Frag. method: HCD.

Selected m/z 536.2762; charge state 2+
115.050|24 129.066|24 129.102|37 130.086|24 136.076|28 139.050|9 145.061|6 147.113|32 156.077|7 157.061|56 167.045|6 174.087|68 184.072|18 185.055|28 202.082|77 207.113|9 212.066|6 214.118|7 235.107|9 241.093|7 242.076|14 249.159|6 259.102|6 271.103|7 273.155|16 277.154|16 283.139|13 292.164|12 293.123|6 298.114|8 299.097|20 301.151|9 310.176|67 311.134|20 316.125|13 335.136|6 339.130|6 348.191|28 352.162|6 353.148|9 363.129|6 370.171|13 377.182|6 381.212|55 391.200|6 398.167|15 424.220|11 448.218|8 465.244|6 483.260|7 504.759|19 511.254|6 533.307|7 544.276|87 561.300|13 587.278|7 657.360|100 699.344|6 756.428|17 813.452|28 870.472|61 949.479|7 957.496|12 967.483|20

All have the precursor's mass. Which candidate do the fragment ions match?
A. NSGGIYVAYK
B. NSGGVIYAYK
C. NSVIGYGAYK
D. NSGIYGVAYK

Option B, NSGGVIYAYK.

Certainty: 0.99
Ions assigned: int GG = 115.050, y(1)-H2O = 129.102, y(1)-NH3 = 130.086, imm. Y = 136.076, int SG = 145.061, y(1) = 147.113, a(2) = 174.087, b(2)-H2O = 184.072, b(2)-NH3 = 185.055, b(2) = 202.082, int YA-CO = 207.113, int GGV = 214.118, int YA = 235.107, b(3)-H2O = 241.093, b(3)-NH3 = 242.076, int IY-CO = 249.159, b(3) = 259.102, int IY = 277.154, y(2)-H2O = 292.164, b(4)-H2O = 298.114, b(4)-NH3 = 299.097, int SGGV = 301.151, y(2) = 310.176, b(4) = 316.125, int IYA = 348.191, y(3) = 381.212, b(5)-NH3 = 398.167, b(6)-NH3 = 511.254, y(4) = 544.276, y(5) = 657.360, y(6) = 756.428, y(7) = 813.452, y(8) = 870.472, y(9) = 957.496